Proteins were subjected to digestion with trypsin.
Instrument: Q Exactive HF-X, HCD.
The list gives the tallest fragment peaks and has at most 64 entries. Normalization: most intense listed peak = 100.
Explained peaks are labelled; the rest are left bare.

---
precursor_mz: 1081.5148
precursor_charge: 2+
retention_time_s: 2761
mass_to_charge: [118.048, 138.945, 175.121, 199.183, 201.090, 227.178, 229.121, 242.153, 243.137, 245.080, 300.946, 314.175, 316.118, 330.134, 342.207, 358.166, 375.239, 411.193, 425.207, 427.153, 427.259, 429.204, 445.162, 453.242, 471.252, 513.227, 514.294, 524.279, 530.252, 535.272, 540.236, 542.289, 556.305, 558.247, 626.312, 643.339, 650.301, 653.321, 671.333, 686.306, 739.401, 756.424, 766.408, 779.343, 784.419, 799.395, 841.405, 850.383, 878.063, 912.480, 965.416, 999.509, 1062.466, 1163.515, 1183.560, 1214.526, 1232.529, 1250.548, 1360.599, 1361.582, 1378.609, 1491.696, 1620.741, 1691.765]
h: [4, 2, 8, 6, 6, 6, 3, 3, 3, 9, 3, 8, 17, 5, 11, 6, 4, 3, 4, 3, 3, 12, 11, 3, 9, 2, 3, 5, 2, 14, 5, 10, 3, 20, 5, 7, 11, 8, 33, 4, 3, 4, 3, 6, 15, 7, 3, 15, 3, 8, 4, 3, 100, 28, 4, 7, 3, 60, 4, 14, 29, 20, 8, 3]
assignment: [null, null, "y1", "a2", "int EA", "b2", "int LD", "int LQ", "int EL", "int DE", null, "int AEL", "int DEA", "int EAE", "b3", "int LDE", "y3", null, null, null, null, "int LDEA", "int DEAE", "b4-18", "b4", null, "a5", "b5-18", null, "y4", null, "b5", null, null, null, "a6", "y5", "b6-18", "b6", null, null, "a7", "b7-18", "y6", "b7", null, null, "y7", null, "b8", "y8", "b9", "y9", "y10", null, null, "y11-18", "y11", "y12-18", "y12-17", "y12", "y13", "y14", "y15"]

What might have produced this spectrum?
LLDEAELQSTPDAEDC[Carbamidomethyl]SIR, probability 0.99

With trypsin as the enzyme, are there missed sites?
Count: 0.